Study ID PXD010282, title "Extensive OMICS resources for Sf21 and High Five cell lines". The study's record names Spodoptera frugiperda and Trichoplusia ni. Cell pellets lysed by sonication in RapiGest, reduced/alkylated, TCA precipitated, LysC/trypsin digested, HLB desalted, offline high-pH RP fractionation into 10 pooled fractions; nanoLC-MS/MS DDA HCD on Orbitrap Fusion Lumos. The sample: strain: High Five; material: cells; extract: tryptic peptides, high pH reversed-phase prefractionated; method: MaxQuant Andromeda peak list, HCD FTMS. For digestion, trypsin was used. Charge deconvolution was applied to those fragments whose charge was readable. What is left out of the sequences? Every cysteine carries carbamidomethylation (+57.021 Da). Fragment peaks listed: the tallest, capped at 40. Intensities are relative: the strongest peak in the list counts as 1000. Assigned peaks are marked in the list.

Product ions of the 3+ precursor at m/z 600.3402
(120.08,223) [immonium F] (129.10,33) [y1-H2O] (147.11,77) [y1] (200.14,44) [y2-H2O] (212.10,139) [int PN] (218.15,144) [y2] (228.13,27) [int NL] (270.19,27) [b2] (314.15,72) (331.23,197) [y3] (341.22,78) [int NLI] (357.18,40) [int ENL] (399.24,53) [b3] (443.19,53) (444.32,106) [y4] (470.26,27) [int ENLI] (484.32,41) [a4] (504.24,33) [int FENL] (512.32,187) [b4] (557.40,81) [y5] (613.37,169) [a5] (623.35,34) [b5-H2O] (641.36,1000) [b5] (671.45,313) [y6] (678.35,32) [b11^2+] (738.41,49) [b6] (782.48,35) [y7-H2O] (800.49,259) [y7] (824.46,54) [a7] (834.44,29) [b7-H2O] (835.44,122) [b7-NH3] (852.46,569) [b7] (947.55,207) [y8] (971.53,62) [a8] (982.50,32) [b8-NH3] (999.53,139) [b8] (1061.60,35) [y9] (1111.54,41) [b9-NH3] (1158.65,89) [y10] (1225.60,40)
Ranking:
1. IRELEPNFENLIIAK, 99%
Modifications: none; Molecular formula: C82H135N21O24; Calculated mass: 1797.9989 Da; Explained intensity: 97%; Organism: Trichoplusia ni; Order not fixed by the main ion series: I1-R2